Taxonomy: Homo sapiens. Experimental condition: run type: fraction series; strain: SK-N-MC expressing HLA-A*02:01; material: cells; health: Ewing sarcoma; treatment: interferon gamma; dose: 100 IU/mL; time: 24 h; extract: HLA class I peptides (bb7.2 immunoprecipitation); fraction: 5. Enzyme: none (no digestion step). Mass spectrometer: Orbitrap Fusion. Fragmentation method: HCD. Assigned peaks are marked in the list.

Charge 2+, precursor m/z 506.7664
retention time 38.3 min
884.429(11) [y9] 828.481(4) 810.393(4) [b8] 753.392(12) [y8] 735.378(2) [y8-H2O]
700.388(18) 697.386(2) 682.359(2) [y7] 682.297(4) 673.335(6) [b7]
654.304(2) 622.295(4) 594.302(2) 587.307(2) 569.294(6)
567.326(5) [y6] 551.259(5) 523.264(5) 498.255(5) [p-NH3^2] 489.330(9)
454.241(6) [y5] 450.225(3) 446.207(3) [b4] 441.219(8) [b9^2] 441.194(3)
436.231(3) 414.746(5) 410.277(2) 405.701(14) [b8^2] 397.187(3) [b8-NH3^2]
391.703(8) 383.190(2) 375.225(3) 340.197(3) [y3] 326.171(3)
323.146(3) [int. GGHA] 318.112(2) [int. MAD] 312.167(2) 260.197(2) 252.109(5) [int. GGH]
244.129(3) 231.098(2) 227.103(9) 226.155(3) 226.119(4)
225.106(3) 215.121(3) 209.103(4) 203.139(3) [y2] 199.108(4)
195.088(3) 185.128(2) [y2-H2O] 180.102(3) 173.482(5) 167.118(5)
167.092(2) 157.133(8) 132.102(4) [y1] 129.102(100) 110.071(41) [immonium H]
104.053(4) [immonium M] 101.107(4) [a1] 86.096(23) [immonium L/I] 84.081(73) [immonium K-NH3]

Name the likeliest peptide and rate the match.
KMADIGGHAI [99%]

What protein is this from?
Polyphosphoinositide phosphatase (FIG4, Q92562), residues 115 to 124.

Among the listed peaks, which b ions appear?
b4, b7, b8 and b9.

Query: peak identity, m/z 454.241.
For m/z 454.241, the assignment is y5: the last 5 residues (GGHAI), charge 1+.